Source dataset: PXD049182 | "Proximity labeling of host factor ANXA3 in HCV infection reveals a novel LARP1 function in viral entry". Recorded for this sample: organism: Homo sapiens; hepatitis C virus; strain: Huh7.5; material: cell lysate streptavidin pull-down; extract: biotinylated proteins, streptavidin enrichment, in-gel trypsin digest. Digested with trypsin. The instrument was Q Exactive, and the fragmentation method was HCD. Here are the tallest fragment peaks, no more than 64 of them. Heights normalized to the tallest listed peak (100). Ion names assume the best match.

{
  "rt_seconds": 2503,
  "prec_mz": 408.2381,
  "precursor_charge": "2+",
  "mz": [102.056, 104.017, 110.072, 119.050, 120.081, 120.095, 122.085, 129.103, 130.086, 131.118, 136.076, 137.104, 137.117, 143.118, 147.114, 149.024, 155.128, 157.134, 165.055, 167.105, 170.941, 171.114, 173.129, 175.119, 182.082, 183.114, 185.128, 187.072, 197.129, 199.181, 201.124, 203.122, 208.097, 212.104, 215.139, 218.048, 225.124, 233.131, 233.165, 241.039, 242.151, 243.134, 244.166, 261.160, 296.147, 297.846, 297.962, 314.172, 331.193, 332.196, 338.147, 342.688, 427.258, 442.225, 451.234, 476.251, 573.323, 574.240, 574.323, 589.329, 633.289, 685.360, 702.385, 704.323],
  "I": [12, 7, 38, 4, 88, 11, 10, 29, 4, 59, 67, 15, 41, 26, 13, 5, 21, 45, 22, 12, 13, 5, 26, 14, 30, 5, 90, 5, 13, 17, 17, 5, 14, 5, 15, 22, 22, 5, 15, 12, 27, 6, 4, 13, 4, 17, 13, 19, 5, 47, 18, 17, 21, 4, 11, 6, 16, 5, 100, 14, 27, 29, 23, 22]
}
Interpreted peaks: y3 +ELR(+10) (427.258), y4 +F (574.323), y6 +AG (702.385), b2 +LA (185.128), b3 +G (242.151), y6-NH3 (685.360), y6-H2O 2+ (342.688), a2 (157.134), immonium E (102.056), immonium F (120.081)
Possible identities:
  LAGFELR(+10), 0.60
Observed mass: 814.462 Da